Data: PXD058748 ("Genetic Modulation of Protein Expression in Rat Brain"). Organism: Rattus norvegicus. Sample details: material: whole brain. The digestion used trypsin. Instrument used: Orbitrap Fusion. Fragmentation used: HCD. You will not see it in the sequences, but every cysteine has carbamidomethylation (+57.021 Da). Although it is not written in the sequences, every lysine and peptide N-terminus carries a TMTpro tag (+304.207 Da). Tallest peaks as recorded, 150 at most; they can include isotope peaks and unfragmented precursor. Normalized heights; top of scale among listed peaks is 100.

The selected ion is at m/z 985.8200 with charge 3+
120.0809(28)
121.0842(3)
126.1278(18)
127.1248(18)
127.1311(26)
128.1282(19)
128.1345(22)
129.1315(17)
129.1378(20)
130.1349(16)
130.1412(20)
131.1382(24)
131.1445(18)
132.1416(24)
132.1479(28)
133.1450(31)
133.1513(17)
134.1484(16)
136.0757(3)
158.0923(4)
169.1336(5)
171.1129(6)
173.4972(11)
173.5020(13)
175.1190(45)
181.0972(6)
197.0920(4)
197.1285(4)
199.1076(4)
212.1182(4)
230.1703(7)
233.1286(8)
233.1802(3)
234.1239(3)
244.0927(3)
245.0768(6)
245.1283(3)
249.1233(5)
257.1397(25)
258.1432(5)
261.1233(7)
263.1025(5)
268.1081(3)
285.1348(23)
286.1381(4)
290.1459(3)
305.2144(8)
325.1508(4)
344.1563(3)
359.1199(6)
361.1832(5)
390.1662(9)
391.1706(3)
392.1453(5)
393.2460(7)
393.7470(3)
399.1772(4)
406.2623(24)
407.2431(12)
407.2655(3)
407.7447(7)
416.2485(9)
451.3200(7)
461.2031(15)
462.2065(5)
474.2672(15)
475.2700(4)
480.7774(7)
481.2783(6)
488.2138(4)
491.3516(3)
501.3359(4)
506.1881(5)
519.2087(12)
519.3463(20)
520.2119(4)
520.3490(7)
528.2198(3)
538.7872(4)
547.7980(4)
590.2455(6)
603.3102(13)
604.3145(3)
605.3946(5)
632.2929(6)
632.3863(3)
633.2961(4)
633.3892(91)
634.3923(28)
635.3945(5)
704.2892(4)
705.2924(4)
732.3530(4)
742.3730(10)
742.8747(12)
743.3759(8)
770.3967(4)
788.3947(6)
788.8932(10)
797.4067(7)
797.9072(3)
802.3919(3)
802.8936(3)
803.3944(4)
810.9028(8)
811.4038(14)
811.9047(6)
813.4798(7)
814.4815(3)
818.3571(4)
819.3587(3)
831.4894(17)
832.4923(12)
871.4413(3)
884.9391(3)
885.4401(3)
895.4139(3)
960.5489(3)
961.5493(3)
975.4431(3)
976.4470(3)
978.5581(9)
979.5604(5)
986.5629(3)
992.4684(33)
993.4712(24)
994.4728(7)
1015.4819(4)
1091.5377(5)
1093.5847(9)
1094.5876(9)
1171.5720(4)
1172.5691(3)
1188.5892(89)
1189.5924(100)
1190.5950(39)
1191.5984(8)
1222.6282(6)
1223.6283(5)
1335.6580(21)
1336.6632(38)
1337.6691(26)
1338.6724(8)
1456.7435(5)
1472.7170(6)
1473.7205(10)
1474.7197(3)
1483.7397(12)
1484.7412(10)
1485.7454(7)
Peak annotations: 120.0809 is immonium F; 121.0842 is immonium F 13C; 126.1278 is reporter ion; 127.1248 is reporter ion; 127.1311 is reporter ion; 128.1282 is reporter ion; 128.1345 is reporter ion; 129.1315 is reporter ion; 129.1378 is reporter ion; 130.1349 is reporter ion; 130.1412 is reporter ion; 131.1382 is reporter ion; 131.1445 is reporter ion; 132.1416 is reporter ion; 132.1479 is reporter ion; 133.1450 is reporter ion; 133.1513 is reporter ion; 134.1484 is reporter ion; 136.0757 is immonium Y; 158.0923 is y1-NH3; 169.1336 is PV-CO internal; 171.1129 is PT-CO internal; 175.1190 is y1; 181.0972 is y3++; 197.1285 is PV internal; 199.1076 is PT internal; 233.1286 is PY-CO internal; 244.0927 is EN internal; 245.0768 is DE internal; 245.1283 is FP internal; 249.1233 is TF internal; 257.1397 is FH-CO internal; 258.1432 is FH-CO internal 13C; 261.1233 is PY internal; 263.1025 is FD internal; 285.1348 is FH internal; 286.1381 is FH internal 13C; 290.1459 is y2; 305.2144 is cleaved tag; 344.1563 is y3-NH3; 359.1199 is DEN internal; 361.1832 is y3; 390.1662 is PYE internal; 391.1706 is PYE internal 13C; 392.1453 is FDE internal; 399.1772 is NFH internal; 406.2623 is b1; 407.2655 is b1 13C; 461.2031 is PTFD internal; 462.2065 is PTFD internal 13C; 474.2672 is y4; 475.2700 is y4 13C; 491.3516 is a2; 501.3359 is b2-H2O; 506.1881 is FDEN internal; 519.2087 is PYEE internal; 519.3463 is b2; 520.2119 is PYEE internal 13C; 520.3490 is b2 13C; 528.2198 is ENFH internal; 590.2455 is PTFDE internal; 603.3102 is y5; 604.3145 is y5 13C; 605.3946 is a3; 632.2929 is PYEEL internal; 633.2961 is PYEEL internal 13C; 633.3892 is b3; 634.3923 is b3 13C; 635.3945 is b3 13C2; 704.2892 is PTFDEN internal; 732.3530 is y6; 802.3919 is b11-NH3++; 802.8936 is b11-NH3++ 13C; 803.3944 is b11-NH3++ 13C2; 810.9028 is b11++; 811.4038 is b11++ 13C; 811.9047 is b11++ 13C2; 813.4798 is b5-H2O; 814.4815 is b5-H2O 13C; 831.4894 is b5; 832.4923 is b5 13C; 895.4139 is y7; 960.5489 is b6-H2O; 961.5493 is b6-H2O 13C; 975.4431 is y8-NH3; 976.4470 is y8-NH3 13C; 978.5581 is b6; 979.5604 is b6 13C; 992.4684 is y8; 993.4712 is y8 13C; 994.4728 is y8 13C2; 1091.5377 is y9; 1093.5847 is b7; 1094.5876 is b7 13C; 1171.5720 is y10-NH3; 1172.5691 is y10-NH3 13C; 1188.5892 is y10; 1189.5924 is y10 13C; 1190.5950 is y10 13C2; 1191.5984 is y10 13C3; 1222.6282 is b8; 1223.6283 is b8 13C; 1335.6580 is y11; 1336.6632 is b9; 1337.6691 is b9 13C; 1338.6724 is b9 13C2; 1472.7170 is y12; 1473.7205 is y12 13C; 1474.7197 is y12 13C2; 1483.7397 is b10; 1484.7412 is b10 13C; 1485.7454 is b10 13C2
Match: TLNPTFDENFHFPVPYEELADR
Probability: 99%
Modified residues: only the fixed ones; Elemental formula: C130[13C]7H196N30[15N]2O41; Error: -1.0 ppm; Intensity explained: 87%; Backbone bonds with an ion: 20 of 21